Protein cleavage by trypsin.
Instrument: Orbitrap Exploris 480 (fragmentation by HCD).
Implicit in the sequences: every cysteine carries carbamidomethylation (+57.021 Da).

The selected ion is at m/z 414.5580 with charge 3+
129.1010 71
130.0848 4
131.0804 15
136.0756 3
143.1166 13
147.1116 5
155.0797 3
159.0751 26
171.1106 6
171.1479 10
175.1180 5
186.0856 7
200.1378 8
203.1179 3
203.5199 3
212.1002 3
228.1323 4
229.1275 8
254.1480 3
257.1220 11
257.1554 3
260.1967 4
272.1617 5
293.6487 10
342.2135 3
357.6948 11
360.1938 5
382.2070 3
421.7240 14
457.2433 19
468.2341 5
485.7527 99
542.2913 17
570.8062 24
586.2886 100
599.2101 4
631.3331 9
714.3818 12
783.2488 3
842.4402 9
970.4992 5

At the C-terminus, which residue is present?
Arginine, R.

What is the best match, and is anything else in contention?
TGLGAGAKPEQGR
Reliability: secure

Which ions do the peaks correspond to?
131.0804 (a2), 143.1166 (GL-CO internal), 159.0751 (b2), 171.1106 (GL internal), 175.1180 (y1), 186.0856 (QG internal), 200.1378 (AK internal), 228.1323 (GLG internal), 254.1480 (b3-H2O), 257.1220 (GAGA internal), 272.1617 (b3), 293.6487 (y5 2+), 357.6948 (y6 2+), 360.1938 (y3), 382.2070 (b5-H2O), 421.7240 (y8 2+), 485.7527 (y10 2+), 542.2913 (y11 2+), 570.8062 (y12 2+), 586.2886 (y5), 714.3818 (y6), 842.4402 (y8), 970.4992 (y10)

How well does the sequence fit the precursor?
Calculated m/z 414.5581 implies an error of -0.2 ppm.

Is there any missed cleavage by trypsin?
No missed sites.